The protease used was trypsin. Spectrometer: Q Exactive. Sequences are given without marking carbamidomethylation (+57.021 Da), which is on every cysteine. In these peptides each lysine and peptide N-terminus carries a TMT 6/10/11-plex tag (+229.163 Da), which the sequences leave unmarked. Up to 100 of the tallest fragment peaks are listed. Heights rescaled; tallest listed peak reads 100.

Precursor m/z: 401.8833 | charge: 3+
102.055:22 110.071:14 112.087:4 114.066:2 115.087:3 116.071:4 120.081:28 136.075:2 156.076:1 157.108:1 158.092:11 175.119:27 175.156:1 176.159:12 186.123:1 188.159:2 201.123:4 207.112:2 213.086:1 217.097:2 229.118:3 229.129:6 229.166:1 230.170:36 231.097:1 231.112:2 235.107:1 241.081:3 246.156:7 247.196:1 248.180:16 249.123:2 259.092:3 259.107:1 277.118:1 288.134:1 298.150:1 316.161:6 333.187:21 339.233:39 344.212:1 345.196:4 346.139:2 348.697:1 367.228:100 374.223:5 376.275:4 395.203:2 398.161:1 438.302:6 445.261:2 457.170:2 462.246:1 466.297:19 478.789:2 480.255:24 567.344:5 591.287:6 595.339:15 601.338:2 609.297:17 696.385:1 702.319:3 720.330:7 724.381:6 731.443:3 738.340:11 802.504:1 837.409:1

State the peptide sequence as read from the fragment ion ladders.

The neutral mass is 1202.628 Da for the 3+ precursor at m/z 401.8833.

y series from the C-terminal end, starting value H2O + H+ (19.018):
y1 175.119: +156.101 = R
y2 246.156: +71.037 = A
y3 333.187: +87.031 = S
y4 480.255: +147.068 = F
y5 609.297: +129.042 = E
y6 738.340: +129.043 = E
y7 837.409: +99.069 = V
Intact peptide (MH+) less the final y ion: 366.23 = H with the terminal +229.16

Series: b; read from: N-terminus; start: a proton (1.007):
b1 367.228: +366.221 = H with the terminal +229.16
b2 466.297: +99.069 = V
b3 595.339: +129.042 = E
b4 724.381: +129.042 = E

The matched peptide reads HVEEFSAR and has a calculated mass of 1202.625 Da.

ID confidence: 99%
Assignments:
m/z 367.228: b1
m/z 339.233: a1
m/z 230.170: intact tag
m/z 120.081: Imm-F
m/z 175.119: y1
m/z 480.255: y4
m/z 102.055: Imm-E
m/z 333.187: y3
m/z 466.297: b2
m/z 609.297: y5
m/z 595.339: b3
m/z 110.071: Imm-H
m/z 738.340: y6
m/z 158.092: y1-17
m/z 720.330: y6-18
m/z 246.156: y2
m/z 724.381: b4
m/z 438.302: a2
m/z 316.161: y3-17
m/z 229.129: y2-17
m/z 591.287: y5-18
m/z 567.344: a3
m/z 201.123: int VE-28
m/z 112.087: Imm-R-17
m/z 229.118: int VE
m/z 241.081: int EE-18
m/z 259.092: int EE
m/z 217.097: int FS-18
m/z 207.112: int FS-28
m/z 249.123: int EF-28
m/z 259.107: int EF-18
m/z 231.097: int EE-28
m/z 837.409: y7
m/z 696.385: a4
m/z 462.246: y4-18
m/z 157.108: y1-18
m/z 235.107: int FS
m/z 277.118: int EF